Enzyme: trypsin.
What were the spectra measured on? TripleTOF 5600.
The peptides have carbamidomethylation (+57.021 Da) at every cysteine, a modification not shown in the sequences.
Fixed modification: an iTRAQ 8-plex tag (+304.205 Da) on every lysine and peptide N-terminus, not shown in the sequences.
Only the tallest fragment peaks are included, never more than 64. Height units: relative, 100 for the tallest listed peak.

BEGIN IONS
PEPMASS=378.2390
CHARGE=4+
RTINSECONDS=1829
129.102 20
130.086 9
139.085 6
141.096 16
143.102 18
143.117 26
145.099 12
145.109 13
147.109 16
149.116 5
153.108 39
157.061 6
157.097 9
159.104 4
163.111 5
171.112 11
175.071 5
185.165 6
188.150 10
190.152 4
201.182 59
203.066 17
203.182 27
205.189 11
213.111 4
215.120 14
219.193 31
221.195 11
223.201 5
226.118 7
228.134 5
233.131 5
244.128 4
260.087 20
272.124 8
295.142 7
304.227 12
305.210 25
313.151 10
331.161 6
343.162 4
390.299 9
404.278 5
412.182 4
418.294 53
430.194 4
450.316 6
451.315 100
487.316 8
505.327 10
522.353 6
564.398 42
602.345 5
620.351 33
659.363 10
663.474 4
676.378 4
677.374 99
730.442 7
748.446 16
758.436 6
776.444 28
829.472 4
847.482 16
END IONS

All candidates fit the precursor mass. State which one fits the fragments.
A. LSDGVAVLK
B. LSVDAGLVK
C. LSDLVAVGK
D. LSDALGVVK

(A)
Number of matched b and y ions: 9 for A, 5 for B, 4 for C and 4 for D.

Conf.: 99%
Assigned peaks: 129.102 (GV-CO internal) | 143.117 (VA-CO internal) | 157.097 (GV internal) | 171.112 (VA internal) | 175.071 (SD-CO internal) | 203.066 (SD internal) | 228.134 (GVA internal) | 260.087 (SDG internal) | 272.124 (DGV internal) | 305.210 (tag ion) | 343.162 (DGVA internal) | 390.299 (a1) | 418.294 (b1) | 451.315 (y1) | 487.316 (b2-H2O) | 505.327 (b2) | 564.398 (y2) | 602.345 (b3-H2O) | 620.351 (b3) | 659.363 (b4-H2O) | 663.474 (y3) | 677.374 (b4) | 748.446 (a5) | 758.436 (b5-H2O) | 776.444 (b5) | 829.472 (b6-H2O) | 847.482 (b6)